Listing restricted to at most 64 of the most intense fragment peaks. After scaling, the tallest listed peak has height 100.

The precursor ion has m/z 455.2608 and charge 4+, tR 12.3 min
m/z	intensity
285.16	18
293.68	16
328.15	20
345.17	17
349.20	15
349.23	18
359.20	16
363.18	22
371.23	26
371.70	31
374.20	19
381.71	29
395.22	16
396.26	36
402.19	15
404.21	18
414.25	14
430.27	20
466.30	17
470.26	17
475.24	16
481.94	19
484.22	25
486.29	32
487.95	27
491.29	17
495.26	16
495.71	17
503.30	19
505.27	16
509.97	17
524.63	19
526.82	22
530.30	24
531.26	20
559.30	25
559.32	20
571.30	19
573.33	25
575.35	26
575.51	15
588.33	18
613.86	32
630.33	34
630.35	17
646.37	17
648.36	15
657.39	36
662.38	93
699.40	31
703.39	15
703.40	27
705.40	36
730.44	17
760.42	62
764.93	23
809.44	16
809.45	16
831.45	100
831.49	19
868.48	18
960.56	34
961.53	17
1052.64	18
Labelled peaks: 646.37 y5, 703.39 y6 +G, 831.45 y8 +AG, 613.86 y12^2, 662.38 y13^2 +P, 530.30 y16^3 +AGH, 495.26 b5, 760.42 b8 +PPA, 371.70 b8-H2O^2, 363.18 internal AGHP, 396.26 internal PAVK, 402.19 internal GGMR
Top hit: TKAGHPPAVKAGGMRIVQ
Conf.: good, 90%
Mods: none; Chemical formula: C79H136N26O21S; Calculated mass: 1817.0094 Da; Precursor error: +2.6 ppm; Bond coverage: 7 of 17; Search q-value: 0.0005; From protein: Death-associated protein 1 (Dap, Q91XC8); Taxon: Mus musculus

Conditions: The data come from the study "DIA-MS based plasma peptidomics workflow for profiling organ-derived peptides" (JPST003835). In terms of species, the sample is from Mus musculus. The sample: material: liver; extract: endogenous peptide extract. Digestion protocol: none (no protease). The mass spectrometer used for acquisition was timsTOF HT.